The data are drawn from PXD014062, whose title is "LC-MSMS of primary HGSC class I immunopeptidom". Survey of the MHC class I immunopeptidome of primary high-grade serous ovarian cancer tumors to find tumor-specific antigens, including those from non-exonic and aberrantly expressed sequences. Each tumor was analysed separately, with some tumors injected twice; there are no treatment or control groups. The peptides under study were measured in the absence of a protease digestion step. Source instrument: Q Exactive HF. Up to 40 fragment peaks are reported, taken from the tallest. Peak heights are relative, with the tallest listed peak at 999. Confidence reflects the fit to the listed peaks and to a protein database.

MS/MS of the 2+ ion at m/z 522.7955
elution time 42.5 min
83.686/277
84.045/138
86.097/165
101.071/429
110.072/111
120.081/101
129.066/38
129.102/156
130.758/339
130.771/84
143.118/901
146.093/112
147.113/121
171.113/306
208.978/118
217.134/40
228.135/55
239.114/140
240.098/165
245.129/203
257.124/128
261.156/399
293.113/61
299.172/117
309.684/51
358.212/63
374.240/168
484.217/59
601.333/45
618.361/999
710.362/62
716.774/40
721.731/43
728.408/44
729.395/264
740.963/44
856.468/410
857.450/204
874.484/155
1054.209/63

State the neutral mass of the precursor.
Mass (neutral) 1043.576 Da, computed as (m/z − 1.00728) × 2.

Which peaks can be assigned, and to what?
84.045 is Imm-Q-NH3 | 86.097 is Imm-L/I | 101.071 is Imm-Q | 120.081 is Imm-F | 129.102 is y1-H2O | 143.118 is a2 | 147.113 is y1 | 171.113 is b2 | 217.134 is internal PF-CO | 228.135 is internal VQ | 245.129 is internal PF | 257.124 is internal QQ | 261.156 is y2 | 299.172 is b3 | 309.684 is y5^2+ | 358.212 is internal PFI | 374.240 is y3 | 601.333 is y5-NH3 | 618.361 is y5 | 729.395 is y6-NH3 | 857.450 is y7-NH3 | 874.484 is y7

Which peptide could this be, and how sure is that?
AVQQPFINK
How sure: high

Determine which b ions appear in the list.
b2 and b3.